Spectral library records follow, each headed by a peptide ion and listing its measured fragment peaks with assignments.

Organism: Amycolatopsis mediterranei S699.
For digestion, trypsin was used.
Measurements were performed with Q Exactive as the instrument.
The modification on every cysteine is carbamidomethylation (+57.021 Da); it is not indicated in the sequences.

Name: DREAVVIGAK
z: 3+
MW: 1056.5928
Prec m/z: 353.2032
m/z           Height (%)    annotation
=========================================
74.060        12            y1^2
84.045        10            E-H2O immonium
84.081        57            K-NH3 immonium
86.097        99            L/I immonium
88.040        3             a1
101.071       8
101.107       4             K immonium
102.055       6             E immonium
103.123       2
110.071       16
112.087       2             R-NH3 immonium
115.123       6
120.081       56
129.102       100           y1-H2O
130.086       17            y1-NH3
131.081       7
136.075       9
143.118       7
147.112       30            y1
157.097       2
157.133       6
158.092       3
159.076       6
165.102       10
169.097       2
169.133       4
171.112       5
173.128       4
175.119       25
177.102       2
178.052       9
183.148       6
185.092       2
185.128       4
185.165       11
187.107       5
187.144       58
197.127       10
200.140       4             y2-H2O
201.123       3             y2-NH3
208.085       5
211.143       3
213.160       2
215.102       7
215.138       12
217.135       2
218.149       6             y2
228.171       3
233.162       2
240.134       6
248.160       2
251.127       19
258.144       6             y3-NH3
259.108       2
262.150       3
270.181       4             int AVV
273.173       4
275.171       30            y3
276.156       4
286.141       5             b5^2
303.213       16
308.692       14
314.518       4
325.232       2
326.171       2
343.195       2
343.237       3
356.152       3
366.204       9
377.202       10
388.254       22            y4
401.178       6             b3
406.734       3
414.235       3
415.739       18
430.267       12
432.256       14
444.215       7             a4
471.272       5
472.214       23            b4
476.278       4
477.282       4
479.786       17
487.324       11            y5
490.287       31
540.312       2
541.295       9
543.287       14            a5
545.341       10
546.361       5
558.322       5
571.280       28            b5
591.362       3
600.266       3
603.367       5
616.375       18
642.354       4             a6
670.352       10            b6
731.403       32
830.474       10
Confidence: 0.90